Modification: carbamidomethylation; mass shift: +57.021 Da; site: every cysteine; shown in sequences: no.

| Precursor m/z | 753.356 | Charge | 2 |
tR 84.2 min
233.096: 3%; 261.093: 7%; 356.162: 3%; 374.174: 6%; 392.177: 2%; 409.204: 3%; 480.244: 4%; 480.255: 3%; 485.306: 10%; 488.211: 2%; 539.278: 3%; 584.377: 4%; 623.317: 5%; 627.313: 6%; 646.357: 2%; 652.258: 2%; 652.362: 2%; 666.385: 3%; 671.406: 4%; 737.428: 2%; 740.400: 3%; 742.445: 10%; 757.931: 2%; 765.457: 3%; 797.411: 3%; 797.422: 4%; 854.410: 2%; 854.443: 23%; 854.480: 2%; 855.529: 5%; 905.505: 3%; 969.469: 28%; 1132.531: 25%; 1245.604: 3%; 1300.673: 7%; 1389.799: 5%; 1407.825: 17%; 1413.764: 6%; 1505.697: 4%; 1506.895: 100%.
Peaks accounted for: 409.204 -> y3, 480.244 -> y4, 627.313 -> y5, 740.400 -> y6, 797.422 -> y7, 854.443 -> y8, 969.469 -> y9, 1132.531 -> y10, 1245.604 -> y11, 623.317 -> y11²⁺, 261.093 -> b2, 374.174 -> b3, 652.258 -> b5, 392.177 -> y3-NH3, 356.162 -> b3-H2O, 233.096 -> a2, 1505.697 -> p
Top candidate: EMLYDGGLFAFDK
Confidence: very high, 99%
PTMs: none
Bonds covered: 9 of 12
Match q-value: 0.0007
From protein: Uncharacterized protein (A0A6M4B9V7)
Position in protein: 46-58
Peptide ends: one end was not made by the enzyme

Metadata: Enzymatic digestion was performed using trypsin. MS/MS acquired on timsTOF HT.